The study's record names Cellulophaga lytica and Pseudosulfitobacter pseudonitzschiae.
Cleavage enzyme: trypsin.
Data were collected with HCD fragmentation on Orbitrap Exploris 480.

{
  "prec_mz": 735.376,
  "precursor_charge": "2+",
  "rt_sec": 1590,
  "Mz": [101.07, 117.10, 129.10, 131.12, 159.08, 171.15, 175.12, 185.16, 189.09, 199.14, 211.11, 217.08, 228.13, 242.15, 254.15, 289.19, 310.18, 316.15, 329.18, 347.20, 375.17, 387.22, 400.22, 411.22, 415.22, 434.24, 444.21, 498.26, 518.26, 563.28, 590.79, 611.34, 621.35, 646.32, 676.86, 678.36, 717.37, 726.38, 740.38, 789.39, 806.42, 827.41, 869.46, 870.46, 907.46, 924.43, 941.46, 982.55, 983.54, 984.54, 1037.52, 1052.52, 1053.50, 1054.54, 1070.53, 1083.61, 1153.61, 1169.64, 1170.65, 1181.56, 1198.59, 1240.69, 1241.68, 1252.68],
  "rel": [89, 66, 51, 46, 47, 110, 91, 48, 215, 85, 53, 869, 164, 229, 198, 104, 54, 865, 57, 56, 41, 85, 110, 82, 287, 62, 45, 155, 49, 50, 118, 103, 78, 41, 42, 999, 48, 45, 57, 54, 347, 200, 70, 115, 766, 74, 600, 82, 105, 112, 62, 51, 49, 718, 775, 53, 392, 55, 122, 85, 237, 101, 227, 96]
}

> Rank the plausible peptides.
  ASLQYTQPFSATR (0.99)

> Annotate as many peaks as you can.
101.07: immonium Q | 159.08: b2 | 175.12: y1 | 254.15: b3-H2O | 329.18: internal SLQ | 347.20: y3 | 400.22: b4 | 434.24: y4 | 563.28: b5 | 590.79: y10-H2O++ | 646.32: b6-H2O | 678.36: y6 | 789.39: y7-NH3 | 806.42: y7 | 907.46: y8 | 1052.52: y9-H2O | 1053.50: y9-NH3 | 1070.53: y9 | 1181.56: y10-NH3 | 1198.59: y10
Looks chimeric with: SEVVINSELSTYK [z=2] - 217.08: b2 | 310.18: y2 | 316.15: b3 | 411.22: y3 | 415.22: b4 | 498.26: y4 | 611.34: y5 | 827.41: y7 | 941.46: y8 | 1054.54: y9 | 1153.61: y10 | 1252.68: y11